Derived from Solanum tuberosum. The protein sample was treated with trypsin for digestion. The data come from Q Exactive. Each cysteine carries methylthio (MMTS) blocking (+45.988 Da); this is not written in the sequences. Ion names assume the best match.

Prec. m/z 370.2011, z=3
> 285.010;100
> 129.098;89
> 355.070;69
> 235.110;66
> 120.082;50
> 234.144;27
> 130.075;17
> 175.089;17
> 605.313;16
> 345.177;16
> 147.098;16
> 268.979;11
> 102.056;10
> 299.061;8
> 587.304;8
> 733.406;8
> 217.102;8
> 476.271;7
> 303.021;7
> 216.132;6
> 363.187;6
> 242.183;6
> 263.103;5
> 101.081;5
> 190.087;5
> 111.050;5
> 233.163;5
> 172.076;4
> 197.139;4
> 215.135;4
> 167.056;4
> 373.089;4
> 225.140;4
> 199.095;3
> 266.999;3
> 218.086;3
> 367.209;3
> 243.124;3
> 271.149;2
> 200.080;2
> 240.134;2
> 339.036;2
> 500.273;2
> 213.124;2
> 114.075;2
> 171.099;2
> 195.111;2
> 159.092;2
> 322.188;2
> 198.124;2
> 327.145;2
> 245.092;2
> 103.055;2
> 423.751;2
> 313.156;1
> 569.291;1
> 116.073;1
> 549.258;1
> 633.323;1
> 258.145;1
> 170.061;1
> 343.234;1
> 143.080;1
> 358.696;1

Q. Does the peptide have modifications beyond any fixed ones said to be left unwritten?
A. Negative.

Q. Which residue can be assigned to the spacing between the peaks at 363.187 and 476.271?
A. It works out to 113.084, which fits leucine or isoleucine (L/I) (residue mass 113.084).

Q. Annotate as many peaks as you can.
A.
* 234.144 = y2 +SK
* 363.187 = y3 +E
* 476.271 = y4 +L
* 605.313 = y5 +E
* 733.406 = y6 +K
* 367.209 = y6^2
* 423.751 = y7^2 +L
* 263.103 = b2 +DF
* 633.323 = b5 +LKE
* 216.132 = y2-H2O
* 345.177 = y3-H2O
* 587.304 = y5-H2O
* 358.696 = y6-NH3^2
* 245.092 = b2-H2O
* 235.110 = a2
* 500.273 = int. KELE
* 102.056 = imm E
* 120.082 = imm F

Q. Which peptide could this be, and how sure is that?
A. DFLKELESK - near certain

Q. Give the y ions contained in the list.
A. y2, y3, y4, y5, y6 and y7.